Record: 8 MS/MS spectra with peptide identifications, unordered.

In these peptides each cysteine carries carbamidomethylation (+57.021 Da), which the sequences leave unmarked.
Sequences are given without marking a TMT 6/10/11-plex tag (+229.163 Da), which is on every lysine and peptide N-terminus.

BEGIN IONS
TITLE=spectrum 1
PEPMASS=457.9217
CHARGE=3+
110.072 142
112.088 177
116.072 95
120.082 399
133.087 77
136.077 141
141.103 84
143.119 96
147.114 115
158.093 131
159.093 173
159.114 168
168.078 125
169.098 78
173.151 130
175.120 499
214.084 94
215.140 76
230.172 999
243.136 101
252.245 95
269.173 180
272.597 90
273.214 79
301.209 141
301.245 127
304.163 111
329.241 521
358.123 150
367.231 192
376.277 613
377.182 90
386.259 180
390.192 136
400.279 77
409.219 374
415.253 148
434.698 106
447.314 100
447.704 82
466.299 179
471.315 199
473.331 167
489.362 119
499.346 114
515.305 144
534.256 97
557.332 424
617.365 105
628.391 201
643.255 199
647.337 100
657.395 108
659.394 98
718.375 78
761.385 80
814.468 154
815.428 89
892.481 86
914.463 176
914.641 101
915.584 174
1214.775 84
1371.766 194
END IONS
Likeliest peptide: VPMPALTEER
Certainty: 0.99
Chemical formula: C57[13C]4H103N14[15N]O18S
Peak assignments: {"immonium R-NH3": 112.09, "y1-NH3": 158.09, "y1": 175.12, "whole tag": 230.17, "a1": 301.25, "y2": 304.16, "b1": 329.24, "y4": 534.26, "b3": 557.33, "y5": 647.34, "y6": 718.38, "y7": 815.43}

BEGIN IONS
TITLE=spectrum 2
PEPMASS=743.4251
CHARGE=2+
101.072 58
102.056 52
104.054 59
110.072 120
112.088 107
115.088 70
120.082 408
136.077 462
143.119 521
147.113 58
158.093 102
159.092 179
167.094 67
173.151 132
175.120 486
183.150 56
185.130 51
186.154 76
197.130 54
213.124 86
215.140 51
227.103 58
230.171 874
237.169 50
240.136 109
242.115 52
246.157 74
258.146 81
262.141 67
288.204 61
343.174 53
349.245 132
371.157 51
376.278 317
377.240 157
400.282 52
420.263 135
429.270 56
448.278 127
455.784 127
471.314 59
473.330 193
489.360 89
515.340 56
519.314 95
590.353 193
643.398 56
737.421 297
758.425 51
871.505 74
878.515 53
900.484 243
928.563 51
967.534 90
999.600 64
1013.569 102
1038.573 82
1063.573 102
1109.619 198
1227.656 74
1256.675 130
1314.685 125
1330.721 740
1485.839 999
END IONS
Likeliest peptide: FAAAFYLLNAR
Certainty: 0.99
Chemical formula: C69[13C]4H109N16[15N]O16
Peak assignments: {"immonium R-NH3": 112.09, "immonium F": 120.08, "immonium Y": 136.08, "y1-NH3": 158.09, "y1": 175.12, "whole tag": 230.17, "y2": 246.16, "y3-NH3": 343.17, "a1": 349.25, "b1": 377.24, "b2": 448.28, "b3": 519.31, "b4": 590.35, "b5": 737.42, "b6": 900.48, "y8": 967.53, "b7": 1013.57, "y9": 1038.57, "y10": 1109.62, "precursor": 1485.84}

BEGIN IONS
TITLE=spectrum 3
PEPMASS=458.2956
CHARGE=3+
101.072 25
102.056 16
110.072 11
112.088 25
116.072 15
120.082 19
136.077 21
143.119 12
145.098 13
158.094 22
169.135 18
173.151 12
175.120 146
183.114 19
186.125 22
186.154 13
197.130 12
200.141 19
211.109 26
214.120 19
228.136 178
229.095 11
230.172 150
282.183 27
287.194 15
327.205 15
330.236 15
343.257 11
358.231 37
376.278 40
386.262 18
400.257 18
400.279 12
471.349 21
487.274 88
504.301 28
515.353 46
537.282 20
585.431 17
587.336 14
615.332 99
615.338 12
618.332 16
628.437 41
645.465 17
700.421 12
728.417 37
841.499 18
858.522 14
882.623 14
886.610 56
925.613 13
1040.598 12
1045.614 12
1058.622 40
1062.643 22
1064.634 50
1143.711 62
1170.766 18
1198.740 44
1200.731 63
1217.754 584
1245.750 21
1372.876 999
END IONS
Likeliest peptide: GAEQILKR
Certainty: 0.99
Chemical formula: C55[13C]8H111N15[15N]2O16
Peak assignments: {"immonium Q": 101.07, "immonium E": 102.06, "immonium R-NH3": 112.09, "y1-NH3": 158.09, "y1": 175.12, "whole tag": 230.17, "b1": 287.19, "a2": 330.24, "b2": 358.23, "b3": 487.27, "y2-NH3": 515.35, "a4": 587.34, "b4": 615.33, "y3-NH3": 628.44, "y3": 645.47, "a5": 700.42, "b5": 728.42, "b6": 841.50, "y5": 886.61, "precursor": 1372.88}

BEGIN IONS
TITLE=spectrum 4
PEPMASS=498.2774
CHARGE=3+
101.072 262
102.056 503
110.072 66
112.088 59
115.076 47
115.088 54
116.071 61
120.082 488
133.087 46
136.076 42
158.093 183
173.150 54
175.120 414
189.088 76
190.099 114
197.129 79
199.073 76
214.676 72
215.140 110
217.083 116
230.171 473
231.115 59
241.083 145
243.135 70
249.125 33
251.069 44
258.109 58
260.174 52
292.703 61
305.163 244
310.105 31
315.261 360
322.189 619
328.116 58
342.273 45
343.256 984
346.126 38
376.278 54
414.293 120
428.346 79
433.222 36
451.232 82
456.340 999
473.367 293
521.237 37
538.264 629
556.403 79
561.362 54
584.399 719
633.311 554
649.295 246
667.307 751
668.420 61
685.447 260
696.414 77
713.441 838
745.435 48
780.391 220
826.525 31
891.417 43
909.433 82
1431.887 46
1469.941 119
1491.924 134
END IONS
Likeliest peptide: IIQELESEFR
Certainty: 0.99
Chemical formula: C64[13C]4H110N15[15N]O21
Peak assignments: {"immonium Q": 101.07, "immonium E": 102.06, "immonium R-NH3": 112.09, "immonium F": 120.08, "y1-NH3": 158.09, "y1": 175.12, "ES-CO internal": 189.09, "ES-H2O internal": 199.07, "EL-CO internal": 215.14, "ES internal": 217.08, "whole tag": 230.17, "EL internal": 243.14, "QE internal": 258.11, "y2-NH3": 305.16, "a1": 315.26, "y2": 322.19, "ESE-H2O internal": 328.12, "b1": 343.26, "ESE internal": 346.13, "a2": 428.35, "y3-H2O": 433.22, "y3": 451.23, "b2": 456.34, "y4-NH3": 521.24, "y4": 538.26, "a3": 556.40, "b3": 584.40, "y5-H2O": 649.30, "y5": 667.31, "a4": 685.45, "b4-NH3": 696.41, "b4": 713.44, "y6": 780.39, "b5": 826.53, "y7-H2O": 891.42, "y7": 909.43}

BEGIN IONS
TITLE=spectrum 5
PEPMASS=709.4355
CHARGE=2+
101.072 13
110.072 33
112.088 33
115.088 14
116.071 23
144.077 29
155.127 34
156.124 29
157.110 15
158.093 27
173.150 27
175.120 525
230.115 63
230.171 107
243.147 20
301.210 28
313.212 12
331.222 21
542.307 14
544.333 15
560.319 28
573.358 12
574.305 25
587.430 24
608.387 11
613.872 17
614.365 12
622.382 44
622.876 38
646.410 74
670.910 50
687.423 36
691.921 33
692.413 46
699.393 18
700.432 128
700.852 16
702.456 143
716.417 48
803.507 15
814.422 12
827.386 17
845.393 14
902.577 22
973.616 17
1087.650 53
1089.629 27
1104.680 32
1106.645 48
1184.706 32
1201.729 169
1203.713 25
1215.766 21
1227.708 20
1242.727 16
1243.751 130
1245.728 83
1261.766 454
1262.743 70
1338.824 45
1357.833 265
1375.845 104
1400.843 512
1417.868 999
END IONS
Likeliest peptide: KDTVANRR
Certainty: 0.99
Chemical formula: C54[13C]8H110N18[15N]2O17
Peak assignments: {"immonium R-NH3": 112.09, "y1-H2O": 157.11, "y1-NH3": 158.09, "y1": 175.12, "whole tag": 230.17, "y2-H2O": 313.21, "y2": 331.22, "b6²⁺": 544.33, "b1": 587.43, "b7-NH3²⁺": 613.87, "b7²⁺": 622.38, "y6-NH3": 699.39, "precursor-H2O²⁺": 700.43, "b2": 702.46, "y6": 716.42, "b3": 803.51, "y7-NH3": 814.42, "b4": 902.58, "b5": 973.62, "b6": 1087.65, "a7": 1215.77, "b7": 1243.75, "precursor": 1417.87}

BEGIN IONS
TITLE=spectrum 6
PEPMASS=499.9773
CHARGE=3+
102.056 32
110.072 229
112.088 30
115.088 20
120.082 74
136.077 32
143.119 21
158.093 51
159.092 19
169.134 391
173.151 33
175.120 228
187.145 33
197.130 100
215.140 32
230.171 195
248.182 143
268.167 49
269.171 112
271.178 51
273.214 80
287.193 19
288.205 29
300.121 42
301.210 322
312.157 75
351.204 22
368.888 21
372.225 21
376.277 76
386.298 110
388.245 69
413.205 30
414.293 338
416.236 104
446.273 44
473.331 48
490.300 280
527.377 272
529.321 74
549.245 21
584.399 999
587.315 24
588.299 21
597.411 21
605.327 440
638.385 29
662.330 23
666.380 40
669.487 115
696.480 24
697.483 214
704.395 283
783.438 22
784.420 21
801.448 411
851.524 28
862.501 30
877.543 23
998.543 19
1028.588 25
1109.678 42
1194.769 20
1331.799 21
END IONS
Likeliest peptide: AILGLPVDTTLR
Certainty: 0.99
Chemical formula: C65[13C]4H121N16[15N]O19
Peak assignments: {"immonium R-NH3": 112.09, "y1-NH3": 158.09, "PV-CO internal": 169.13, "y1": 175.12, "TL-CO internal": 187.15, "PV internal": 197.13, "TL internal": 215.14, "whole tag": 230.17, "GLP internal": 268.17, "y2-NH3": 271.18, "a1": 273.21, "y2": 288.21, "b1": 301.21, "PVD internal": 312.16, "y3-NH3": 372.23, "a2": 386.30, "PVDT internal": 413.21, "b2": 414.29, "y4": 490.30, "b3": 527.38, "b4": 584.40, "y5-H2O": 587.32, "y5-NH3": 588.30, "y5": 605.33, "a5": 669.49, "b5": 697.48, "y6": 704.40, "y7-H2O": 783.44, "y7-NH3": 784.42, "y7": 801.45, "b9": 1109.68}

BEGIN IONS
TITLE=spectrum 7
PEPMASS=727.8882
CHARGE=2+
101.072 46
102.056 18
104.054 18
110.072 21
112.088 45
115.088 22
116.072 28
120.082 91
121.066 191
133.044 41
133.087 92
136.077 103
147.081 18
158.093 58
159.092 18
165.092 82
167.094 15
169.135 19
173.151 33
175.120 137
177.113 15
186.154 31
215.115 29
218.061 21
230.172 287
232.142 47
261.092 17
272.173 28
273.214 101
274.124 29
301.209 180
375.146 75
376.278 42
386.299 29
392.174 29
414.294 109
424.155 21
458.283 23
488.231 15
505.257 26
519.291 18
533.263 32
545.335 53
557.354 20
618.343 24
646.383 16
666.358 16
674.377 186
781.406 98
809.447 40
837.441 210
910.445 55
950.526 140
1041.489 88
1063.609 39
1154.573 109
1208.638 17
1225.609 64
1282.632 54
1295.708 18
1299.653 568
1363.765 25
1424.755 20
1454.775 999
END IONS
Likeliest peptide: ALMEYLLCGR
Certainty: 0.99
Chemical formula: C61[13C]4H108N15[15N]O17S2
Peak assignments: {"immonium E": 102.06, "immonium M": 104.05, "immonium R-NH3": 112.09, "immonium C(cam)": 133.04, "immonium Y": 136.08, "y1-NH3": 158.09, "y1": 175.12, "y2-NH3": 215.12, "whole tag": 230.17, "y2": 232.14, "a1": 273.21, "b1": 301.21, "y3-NH3": 375.15, "a2": 386.30, "y3": 392.17, "b2": 414.29, "MEY internal": 424.16, "y4-NH3": 488.23, "y4": 505.26, "b3": 545.34, "y5": 618.34, "a4": 646.38, "b4": 674.38, "y6": 781.41, "a5": 809.45, "b5": 837.44, "y7": 910.45, "b6": 950.53, "y8": 1041.49, "b7": 1063.61, "y9": 1154.57, "precursor": 1454.78}

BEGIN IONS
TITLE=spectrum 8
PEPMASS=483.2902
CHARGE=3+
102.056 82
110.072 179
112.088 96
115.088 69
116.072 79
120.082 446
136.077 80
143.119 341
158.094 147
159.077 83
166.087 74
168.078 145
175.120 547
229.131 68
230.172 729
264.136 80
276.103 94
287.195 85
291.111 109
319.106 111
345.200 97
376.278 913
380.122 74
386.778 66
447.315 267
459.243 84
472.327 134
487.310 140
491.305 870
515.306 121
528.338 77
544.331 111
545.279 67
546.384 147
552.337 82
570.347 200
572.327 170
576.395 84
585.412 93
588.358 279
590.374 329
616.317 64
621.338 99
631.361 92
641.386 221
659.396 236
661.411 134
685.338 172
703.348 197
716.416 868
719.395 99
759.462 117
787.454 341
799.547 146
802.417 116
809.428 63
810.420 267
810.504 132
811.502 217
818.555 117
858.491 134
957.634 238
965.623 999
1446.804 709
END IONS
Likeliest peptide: GLSTAGAAVDK
Certainty: 0.99
Chemical formula: C57[13C]8H112N14[15N]2O20
Peak assignments: {"whole tag": 230.17, "b1": 287.20, "y1": 376.28, "b3": 487.31, "y2": 491.31, "b4-H2O": 570.35, "b4": 588.36, "y3": 590.37, "b5-H2O": 641.39, "b5": 659.40, "y4": 661.41, "b6": 716.42, "a7": 759.46, "b7": 787.45, "b8": 858.49}

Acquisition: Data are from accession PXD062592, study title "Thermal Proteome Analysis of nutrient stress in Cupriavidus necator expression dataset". Species sampled: Cupriavidus necator H16. The study examines how Cupriavidus necator H16 responds to nitrogen limitation, which induces PHA bioplastic production. Cells were grown 48 h in minimal gluconate medium with full or limited ammonium. They were compared by expression proteomics and by TMT-labelled thermal proteome profiling of intact cells across a heat gradient. Enzyme: trypsin. For these measurements the instrument was Q Exactive. Fragment m/z values are singly charged equivalents where a charge could be assigned, and as recorded otherwise.